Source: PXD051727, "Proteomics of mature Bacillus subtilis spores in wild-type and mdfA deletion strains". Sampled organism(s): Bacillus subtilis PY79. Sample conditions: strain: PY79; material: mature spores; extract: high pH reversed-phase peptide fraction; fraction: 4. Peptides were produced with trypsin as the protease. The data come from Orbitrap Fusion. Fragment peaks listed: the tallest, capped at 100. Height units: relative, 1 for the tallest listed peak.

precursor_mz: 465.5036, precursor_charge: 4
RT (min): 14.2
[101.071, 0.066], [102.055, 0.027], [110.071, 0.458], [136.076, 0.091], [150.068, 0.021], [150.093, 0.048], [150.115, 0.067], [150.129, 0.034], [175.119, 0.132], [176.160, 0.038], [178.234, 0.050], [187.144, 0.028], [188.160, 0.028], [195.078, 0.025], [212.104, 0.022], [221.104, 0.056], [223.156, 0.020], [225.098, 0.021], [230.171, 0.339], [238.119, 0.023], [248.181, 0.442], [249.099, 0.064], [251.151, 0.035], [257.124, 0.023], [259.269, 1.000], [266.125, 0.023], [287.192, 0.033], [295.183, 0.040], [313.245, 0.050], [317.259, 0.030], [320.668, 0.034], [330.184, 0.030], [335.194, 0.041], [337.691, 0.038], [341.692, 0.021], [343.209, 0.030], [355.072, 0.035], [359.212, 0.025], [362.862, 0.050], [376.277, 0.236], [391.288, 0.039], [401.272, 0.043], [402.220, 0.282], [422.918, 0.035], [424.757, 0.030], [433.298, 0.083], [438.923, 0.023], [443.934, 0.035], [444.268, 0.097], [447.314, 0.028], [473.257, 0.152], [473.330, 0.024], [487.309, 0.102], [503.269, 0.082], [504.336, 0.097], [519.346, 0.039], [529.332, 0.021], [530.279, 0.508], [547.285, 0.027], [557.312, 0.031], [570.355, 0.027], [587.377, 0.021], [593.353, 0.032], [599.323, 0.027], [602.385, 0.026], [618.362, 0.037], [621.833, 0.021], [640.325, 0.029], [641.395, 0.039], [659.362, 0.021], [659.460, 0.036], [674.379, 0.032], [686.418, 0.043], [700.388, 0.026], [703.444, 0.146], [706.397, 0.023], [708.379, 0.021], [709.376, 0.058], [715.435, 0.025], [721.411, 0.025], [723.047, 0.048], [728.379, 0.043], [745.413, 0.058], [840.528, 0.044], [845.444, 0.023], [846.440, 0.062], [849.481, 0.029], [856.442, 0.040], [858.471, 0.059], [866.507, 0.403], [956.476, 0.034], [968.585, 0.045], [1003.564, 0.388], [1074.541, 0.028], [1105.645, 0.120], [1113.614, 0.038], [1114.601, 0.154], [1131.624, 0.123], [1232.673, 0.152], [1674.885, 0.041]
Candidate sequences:
1) [+229.1629]-GDAGPTQHYGGGK[+229.1629]R: firm, 99%
Elemental formula: C74[13C]8H129N23[15N]2O24; Monoisotopic mass: 1857.9851 Da; Matched intensity: 44%; Backbone bonds with an ion: 10 of 13; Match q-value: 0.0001; Protein: Uncharacterized protein YuzL (yuzL, C0H3R0); Residues: 20-33; Observed mass: 1857.985 Da
Marked peaks: 530.279 (b_4); 110.071 (imm. H); 866.507 (y_6); 1003.564 (y_7); 230.171 (whole tag); 402.220 (b_2); 1114.601 (y_8-17); 1232.673 (y_9); 473.257 (b_3); 703.444 (y_5); 175.119 (y_1); 1131.624 (y_8); 136.076 (imm. Y); 101.071 (imm. Q); 728.379 (b_6); 686.418 (y_5-17); 335.194 (y_7^3); 856.442 (b_7); 287.192 (b_1); 849.481 (y_6-17); 700.388 (a_6); 529.332 (GGGK[+229.1629] internal)